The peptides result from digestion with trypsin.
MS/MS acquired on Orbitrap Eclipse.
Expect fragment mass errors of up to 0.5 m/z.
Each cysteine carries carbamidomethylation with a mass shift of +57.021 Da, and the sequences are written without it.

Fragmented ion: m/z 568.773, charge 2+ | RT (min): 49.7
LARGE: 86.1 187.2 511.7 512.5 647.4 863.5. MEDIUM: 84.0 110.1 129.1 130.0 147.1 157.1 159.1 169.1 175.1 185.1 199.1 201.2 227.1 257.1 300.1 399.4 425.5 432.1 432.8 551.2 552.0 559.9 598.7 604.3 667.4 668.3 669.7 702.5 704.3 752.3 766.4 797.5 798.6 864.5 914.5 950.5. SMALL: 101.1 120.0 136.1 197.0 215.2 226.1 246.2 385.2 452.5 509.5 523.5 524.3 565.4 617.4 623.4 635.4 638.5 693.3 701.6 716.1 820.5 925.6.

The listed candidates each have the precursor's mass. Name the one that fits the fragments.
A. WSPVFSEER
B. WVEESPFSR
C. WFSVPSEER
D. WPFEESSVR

The answer is A.

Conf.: 99%
Assigned peaks: 120.0: imm(F), 157.1: y1-18, 175.1: y1, 246.2: a2, 559.9: precursor-18^2+, 617.4: b5, 667.4: y5, 668.3: y5 isotope, 704.3: b6, 766.4: y6, 863.5: y7, 864.5: y7 isotope, 950.5: y8